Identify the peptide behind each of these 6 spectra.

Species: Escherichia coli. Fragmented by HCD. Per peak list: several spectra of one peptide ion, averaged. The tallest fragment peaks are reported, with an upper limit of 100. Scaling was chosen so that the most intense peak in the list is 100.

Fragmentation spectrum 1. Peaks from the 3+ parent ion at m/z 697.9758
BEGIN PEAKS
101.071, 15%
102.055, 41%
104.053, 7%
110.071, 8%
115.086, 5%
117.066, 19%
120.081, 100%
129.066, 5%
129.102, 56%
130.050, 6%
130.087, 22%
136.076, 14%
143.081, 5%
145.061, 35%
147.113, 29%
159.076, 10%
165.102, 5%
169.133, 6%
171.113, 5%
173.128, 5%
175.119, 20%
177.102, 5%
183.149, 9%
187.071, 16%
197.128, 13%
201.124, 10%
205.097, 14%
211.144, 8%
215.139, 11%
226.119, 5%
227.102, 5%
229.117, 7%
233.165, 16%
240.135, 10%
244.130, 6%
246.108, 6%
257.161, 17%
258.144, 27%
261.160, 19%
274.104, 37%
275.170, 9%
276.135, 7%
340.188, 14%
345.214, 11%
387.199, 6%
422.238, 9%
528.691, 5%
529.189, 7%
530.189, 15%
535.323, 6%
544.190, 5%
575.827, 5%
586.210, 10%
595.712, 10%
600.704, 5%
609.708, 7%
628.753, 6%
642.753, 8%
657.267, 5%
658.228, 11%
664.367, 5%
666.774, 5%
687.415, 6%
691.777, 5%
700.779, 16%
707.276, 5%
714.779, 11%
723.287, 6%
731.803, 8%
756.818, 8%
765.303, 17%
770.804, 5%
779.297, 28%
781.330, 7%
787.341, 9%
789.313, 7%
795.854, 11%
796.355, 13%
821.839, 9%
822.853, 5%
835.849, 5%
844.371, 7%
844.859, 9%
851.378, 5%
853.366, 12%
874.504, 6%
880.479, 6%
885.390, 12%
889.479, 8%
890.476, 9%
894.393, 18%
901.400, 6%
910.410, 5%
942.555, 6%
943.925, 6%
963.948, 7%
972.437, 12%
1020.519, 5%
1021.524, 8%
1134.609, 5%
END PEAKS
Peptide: SGEIDMTNNSMPIELFQK + a potassium ion in place of a proton (+37.956 Da) (site open)
Match confidence: 99%
Also possible: none in contention
From protein: Periplasmic oligopeptide-binding protein OppA (oppA, P23843); Species: Escherichia coli
Fragment annotation: 101.07 (immonium Q) | 102.06 (immonium E) | 104.05 (immonium M) | 117.07 (a2) | 120.08 (immonium F) | 129.10 (y1-H2O) | 130.09 (y1-NH3) | 145.06 (b2) | 147.11 (y1) | 246.11 (a3) | 257.16 (y2-H2O) | 258.14 (y2-NH3) | 274.10 (b3) | 275.17 (y2) | 340.19 (internal PIE) | 422.24 (y3) | 535.32 (y4) | 664.37 (y5) | 844.37 (y14-H2O++) | 844.86 (y14-NH3++) | 853.37 (y14++) | 874.50 (y7) | 901.40 (y15-NH3++)

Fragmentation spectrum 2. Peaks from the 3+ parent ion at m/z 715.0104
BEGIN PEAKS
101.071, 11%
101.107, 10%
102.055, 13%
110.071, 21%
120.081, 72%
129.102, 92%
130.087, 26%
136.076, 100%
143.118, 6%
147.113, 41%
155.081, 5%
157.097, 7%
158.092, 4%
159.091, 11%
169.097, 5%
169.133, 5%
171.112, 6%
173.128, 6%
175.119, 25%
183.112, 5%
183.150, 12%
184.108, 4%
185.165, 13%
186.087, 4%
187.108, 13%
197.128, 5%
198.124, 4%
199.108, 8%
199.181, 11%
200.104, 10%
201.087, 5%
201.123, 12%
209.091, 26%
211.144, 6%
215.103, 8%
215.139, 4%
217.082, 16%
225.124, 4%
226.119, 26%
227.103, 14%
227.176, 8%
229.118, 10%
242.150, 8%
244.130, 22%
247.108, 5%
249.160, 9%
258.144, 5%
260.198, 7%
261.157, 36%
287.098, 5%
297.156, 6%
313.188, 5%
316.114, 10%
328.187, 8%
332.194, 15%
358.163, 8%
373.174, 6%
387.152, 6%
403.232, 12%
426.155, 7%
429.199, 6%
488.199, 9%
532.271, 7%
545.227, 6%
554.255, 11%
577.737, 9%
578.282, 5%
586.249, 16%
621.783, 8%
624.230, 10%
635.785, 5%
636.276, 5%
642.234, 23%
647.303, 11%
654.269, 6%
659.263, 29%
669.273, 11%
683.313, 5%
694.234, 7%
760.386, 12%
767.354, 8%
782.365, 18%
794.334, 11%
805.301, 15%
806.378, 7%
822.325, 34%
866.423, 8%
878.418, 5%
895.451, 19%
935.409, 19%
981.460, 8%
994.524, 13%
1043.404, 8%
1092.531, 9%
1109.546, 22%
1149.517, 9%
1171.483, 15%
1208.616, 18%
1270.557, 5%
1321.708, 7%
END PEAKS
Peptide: KDEDGNYLVDVILDEAANK plus a sodium ion in place of a proton (+21.982 Da), site not determined
Match confidence: 99%
Also possible: none in contention
From protein: 6-phosphogluconate dehydrogenase, decarboxylating (gnd, P00350); Species: Escherichia coli
Fragment annotation: 101.11 (a1) | 102.06 (immonium E) | 129.10 (y1-H2O) | 130.09 (y1-NH3) | 136.08 (immonium Y) | 147.11 (y1) | 158.09 (internal AN-CO) | 186.09 (internal AN) | 199.18 (internal IL-CO) | 201.09 (internal EA) | 201.12 (internal LD-CO) | 226.12 (b2-H2O) | 227.10 (b2-NH3) | 227.18 (internal IL) | 229.12 (internal LD) | 244.13 (b2) | 261.16 (y2) | 287.10 (internal DGN) | 316.11 (internal DEA) | 332.19 (y3) | 358.16 (internal LDE) | 373.17 (b3) | 387.15 (internal DEAA) | 403.23 (y4) | 429.20 (internal LDEA) | 488.20 (b4) | 532.27 (y5) | 545.23 (b5) | 577.74 (b10-NH3++) | 586.25 (b10++) | 635.79 (b11++) | 636.28 (b11++ isotope) | 642.23 (b6-NH3) | 647.30 (y6) | 659.26 (b6) | 683.31 (b12-H2O++) | 760.39 (y7) | 794.33 (a7) | 805.30 (b7-NH3) | 806.38 (b14++) | 822.33 (b7) | 935.41 (b8) | 1092.53 (y10-NH3) | 1109.55 (y10) | 1171.48 (b10) | 1208.62 (y11) | 1270.56 (b11) | 1321.71 (y12)

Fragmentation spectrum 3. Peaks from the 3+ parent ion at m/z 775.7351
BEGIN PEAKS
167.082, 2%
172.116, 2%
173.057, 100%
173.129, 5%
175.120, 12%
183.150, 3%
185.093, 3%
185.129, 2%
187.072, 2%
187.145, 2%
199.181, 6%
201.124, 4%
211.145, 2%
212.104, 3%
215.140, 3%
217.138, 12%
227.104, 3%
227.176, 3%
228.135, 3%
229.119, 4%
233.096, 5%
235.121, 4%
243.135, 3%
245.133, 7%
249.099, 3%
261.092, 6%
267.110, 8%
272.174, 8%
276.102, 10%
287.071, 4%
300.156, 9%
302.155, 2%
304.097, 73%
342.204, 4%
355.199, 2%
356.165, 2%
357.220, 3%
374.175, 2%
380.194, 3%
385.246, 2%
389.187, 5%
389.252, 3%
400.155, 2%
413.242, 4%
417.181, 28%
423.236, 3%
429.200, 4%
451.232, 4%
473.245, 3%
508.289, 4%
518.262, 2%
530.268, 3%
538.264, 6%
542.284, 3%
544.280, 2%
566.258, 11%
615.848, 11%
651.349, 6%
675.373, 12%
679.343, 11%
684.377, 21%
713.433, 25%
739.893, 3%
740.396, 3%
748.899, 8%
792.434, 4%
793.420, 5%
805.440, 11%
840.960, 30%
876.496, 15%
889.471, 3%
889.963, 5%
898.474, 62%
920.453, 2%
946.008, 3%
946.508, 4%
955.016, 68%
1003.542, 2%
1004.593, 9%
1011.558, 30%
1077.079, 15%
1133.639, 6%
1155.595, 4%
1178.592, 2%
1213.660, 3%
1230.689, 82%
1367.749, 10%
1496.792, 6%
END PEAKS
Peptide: (+43.01)-EMLLDAIEHPEKYPNLTIR
Match confidence: 99%
Also possible: none in contention
Bonds covered: 15 of 18; From protein: PFL-like enzyme TdcE (tdcE, P42632); Species: Escherichia coli
Fragment annotation: 173.06 (b1) | 175.12 (y1) | 185.13 (internal AI) | 187.07 (internal DA) | 187.15 (internal LT-CO) | 199.18 (internal LL-CO) | 201.12 (internal LD-CO) | 212.10 (internal PN) | 215.14 (internal LT) | 217.14 (internal ML-CO) | 227.10 (internal PE) | 227.18 (internal LL) | 228.14 (internal NL) | 229.12 (internal LD) | 235.12 (internal HP) | 243.14 (internal IE) | 245.13 (internal ML) | 249.10 (internal EH-H2O) | 267.11 (internal EH) | 276.10 (a2) | 300.16 (internal LDA) | 304.10 (b2) | 342.20 (internal LLD) | 355.20 (internal PEK) | 357.22 (y6++) | 380.19 (internal IEH) | 389.19 (a3) | 389.25 (y3) | 413.24 (internal LLDA) | 417.18 (b3) | 429.20 (internal DAIE) | 451.23 (internal AIEH) | 473.25 (internal MLLD) | 518.26 (internal PEKY) | 530.27 (b4) | 615.85 (y10++) | 675.37 (y11-H2O++) | 684.38 (y11++) | 713.43 (y6) | 739.89 (y12-H2O++) | 740.40 (y12-H2O++ isotope) | 748.90 (y12++) | 805.44 (y13++) | 840.96 (y14++) | 876.50 (y7) | 889.47 (y15-H2O++) | 889.96 (y15-NH3++) | 898.47 (y15++) | 946.01 (y16-H2O++) | 946.51 (y16-NH3++) | 955.02 (y16++) | 1004.59 (y8) | 1011.56 (y17++) | 1077.08 (y18++) | 1133.64 (y9) | 1213.66 (y10-NH3) | 1230.69 (y10) | 1367.75 (y11) | 1496.79 (y12)

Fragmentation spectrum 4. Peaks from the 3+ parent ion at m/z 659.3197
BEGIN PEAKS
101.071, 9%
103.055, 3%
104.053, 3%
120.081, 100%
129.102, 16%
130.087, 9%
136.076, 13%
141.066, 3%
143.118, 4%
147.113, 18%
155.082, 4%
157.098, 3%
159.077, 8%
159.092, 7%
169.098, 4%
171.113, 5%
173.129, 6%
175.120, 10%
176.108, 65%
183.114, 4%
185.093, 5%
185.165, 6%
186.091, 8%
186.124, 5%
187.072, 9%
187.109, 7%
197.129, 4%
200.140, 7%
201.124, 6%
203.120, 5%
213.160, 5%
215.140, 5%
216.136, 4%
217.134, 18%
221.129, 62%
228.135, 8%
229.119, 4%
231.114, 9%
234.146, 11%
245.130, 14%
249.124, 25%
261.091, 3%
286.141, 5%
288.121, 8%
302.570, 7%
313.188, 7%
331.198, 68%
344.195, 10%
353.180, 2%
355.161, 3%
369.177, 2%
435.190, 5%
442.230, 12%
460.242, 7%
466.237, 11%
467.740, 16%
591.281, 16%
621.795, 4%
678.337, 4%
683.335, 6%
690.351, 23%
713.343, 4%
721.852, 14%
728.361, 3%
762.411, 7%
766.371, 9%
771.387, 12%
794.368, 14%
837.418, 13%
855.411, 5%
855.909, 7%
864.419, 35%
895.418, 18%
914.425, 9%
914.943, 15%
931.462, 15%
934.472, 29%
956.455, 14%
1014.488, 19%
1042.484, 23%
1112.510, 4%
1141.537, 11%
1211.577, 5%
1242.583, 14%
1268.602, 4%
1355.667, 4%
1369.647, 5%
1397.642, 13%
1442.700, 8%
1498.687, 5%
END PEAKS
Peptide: FTGEVSLTGQPFVMEPSK and a sodium ion in place of a proton (+21.982 Da), position not fixed by the fragments
Match confidence: 99%
Also possible: none in contention
From protein: Elongation factor Ts (tsf, P0A6P1); Species: Escherichia coli
Fragment annotation: 101.07 (immonium Q) | 104.05 (immonium M) | 120.08 (immonium F) | 129.10 (y1-H2O) | 130.09 (y1-NH3) | 141.07 (internal TG-H2O) | 147.11 (y1) | 157.10 (y3-H2O++) | 159.08 (internal TG) | 169.10 (internal VS-H2O) | 173.13 (internal SL-CO) | 183.11 (internal SL-H2O) | 185.09 (internal PS) | 186.09 (internal GQ) | 187.11 (internal VS) | 197.13 (internal LT-H2O) | 201.12 (internal SL) | 215.14 (internal LT) | 216.14 (y2-H2O) | 217.13 (internal PF-CO) | 221.13 (a2) | 231.11 (b2-H2O) | 234.15 (y2) | 245.13 (internal PF) | 249.12 (b2) | 261.09 (internal ME) | 313.19 (y3-H2O) | 331.20 (y3) | 344.20 (internal PFV) | 442.23 (y4-H2O) | 460.24 (y4) | 467.74 (y8++) | 591.28 (y5) | 690.35 (y6) | 837.42 (y7) | 855.41 (y16-H2O++) | 855.91 (y16-NH3++) | 864.42 (y16++) | 914.43 (b9) | 914.94 (y17++) | 934.47 (y8) | 1014.49 (a10) | 1042.48 (b10) | 1268.60 (b12-H2O)

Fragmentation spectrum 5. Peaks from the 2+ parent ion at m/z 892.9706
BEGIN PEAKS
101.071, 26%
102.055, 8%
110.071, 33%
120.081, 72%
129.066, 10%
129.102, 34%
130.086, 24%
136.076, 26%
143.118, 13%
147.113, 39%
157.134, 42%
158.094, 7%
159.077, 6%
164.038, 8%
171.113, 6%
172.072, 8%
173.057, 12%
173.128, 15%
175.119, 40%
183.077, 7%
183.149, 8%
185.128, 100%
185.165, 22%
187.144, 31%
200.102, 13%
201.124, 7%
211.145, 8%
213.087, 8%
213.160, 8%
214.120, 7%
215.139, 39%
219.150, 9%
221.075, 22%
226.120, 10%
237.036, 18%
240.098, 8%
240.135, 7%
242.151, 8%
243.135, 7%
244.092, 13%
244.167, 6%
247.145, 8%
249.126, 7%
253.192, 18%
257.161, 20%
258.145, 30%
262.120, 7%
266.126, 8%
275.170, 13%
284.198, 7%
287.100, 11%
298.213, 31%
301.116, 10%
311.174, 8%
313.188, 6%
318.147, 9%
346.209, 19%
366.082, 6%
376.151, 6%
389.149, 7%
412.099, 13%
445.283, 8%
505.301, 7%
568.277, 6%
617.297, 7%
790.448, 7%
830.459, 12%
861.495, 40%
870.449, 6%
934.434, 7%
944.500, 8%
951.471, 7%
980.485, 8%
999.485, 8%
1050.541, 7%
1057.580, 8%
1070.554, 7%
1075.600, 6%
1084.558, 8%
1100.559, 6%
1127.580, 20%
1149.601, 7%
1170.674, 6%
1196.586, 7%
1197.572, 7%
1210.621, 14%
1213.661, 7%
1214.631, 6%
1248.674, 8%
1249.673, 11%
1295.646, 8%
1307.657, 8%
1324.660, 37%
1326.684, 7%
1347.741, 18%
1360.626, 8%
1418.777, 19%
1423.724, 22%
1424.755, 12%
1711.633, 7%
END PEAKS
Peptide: IAIVNM(+15.99)GSLFQQVAQK, carrying a sodium ion in place of a proton (+21.982 Da) at an undetermined site
Match confidence: 90%
Also possible: none in contention
From protein: Chaperone protein Skp (skp, P0AEU7); Species: Escherichia coli
Fragment annotation: 101.07 (immonium Q) | 120.08 (immonium F) | 157.13 (a2) | 185.13 (b2) | 298.21 (b3) | 870.45 (y7) | 1070.55 (y9) | 1127.58 (y10) | 1210.62 (y11-CH4SO) | 1324.66 (y12-CH4SO) | 1423.72 (y13-CH4SO)

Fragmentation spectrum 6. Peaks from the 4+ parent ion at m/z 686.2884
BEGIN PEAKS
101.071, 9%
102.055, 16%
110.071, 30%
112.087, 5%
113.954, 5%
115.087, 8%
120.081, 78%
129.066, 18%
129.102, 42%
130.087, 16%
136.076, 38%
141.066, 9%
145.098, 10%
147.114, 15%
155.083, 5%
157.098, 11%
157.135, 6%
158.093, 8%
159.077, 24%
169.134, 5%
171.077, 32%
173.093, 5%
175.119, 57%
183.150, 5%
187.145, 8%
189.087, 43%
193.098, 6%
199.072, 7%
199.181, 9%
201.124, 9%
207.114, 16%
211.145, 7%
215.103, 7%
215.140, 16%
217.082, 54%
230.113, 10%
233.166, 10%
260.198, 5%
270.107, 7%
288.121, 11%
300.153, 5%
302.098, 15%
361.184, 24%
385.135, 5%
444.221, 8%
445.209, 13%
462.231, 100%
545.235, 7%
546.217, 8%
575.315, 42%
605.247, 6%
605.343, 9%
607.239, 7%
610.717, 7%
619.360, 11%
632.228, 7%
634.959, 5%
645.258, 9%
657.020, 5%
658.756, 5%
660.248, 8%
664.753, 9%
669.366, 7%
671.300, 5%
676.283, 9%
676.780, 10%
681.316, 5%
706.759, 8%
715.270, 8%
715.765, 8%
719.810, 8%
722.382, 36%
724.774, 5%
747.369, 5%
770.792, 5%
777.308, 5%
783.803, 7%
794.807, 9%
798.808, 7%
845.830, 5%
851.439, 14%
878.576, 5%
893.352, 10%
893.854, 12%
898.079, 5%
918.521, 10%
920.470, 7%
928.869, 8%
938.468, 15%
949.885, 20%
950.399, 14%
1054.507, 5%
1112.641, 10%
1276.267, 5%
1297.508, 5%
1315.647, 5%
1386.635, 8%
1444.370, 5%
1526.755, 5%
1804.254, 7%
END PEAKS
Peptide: TDADAADLITSDC(+47.98)DPHDSEFITGER
Match confidence: 99%
Also possible: none in contention
Bonds covered: 12 of 24
Fragment annotation: 102.06 (immonium E) | 110.07 (immonium H) | 112.09 (immonium R-NH3) | 120.08 (immonium F) | 141.07 (internal TG-H2O) | 158.09 (y1-NH3) | 159.08 (internal TG) | 175.12 (y1) | 187.15 (internal IT-CO) | 189.09 (a2) | 199.07 (b2-H2O) | 215.14 (internal IT) | 217.08 (b2) | 270.11 (b3-H2O) | 288.12 (b3) | 300.15 (internal ADL) | 302.10 (internal DAD) | 361.18 (y3) | 385.14 (b4-H2O) | 444.22 (y4-H2O) | 445.21 (y4-NH3) | 462.23 (y4) | 575.32 (y5) | 660.25 (b7) | 722.38 (y6) | 777.31 (y13++) | 851.44 (y7) | 893.85 (b17-H2O++) | 928.87 (y16++) | 938.47 (y8)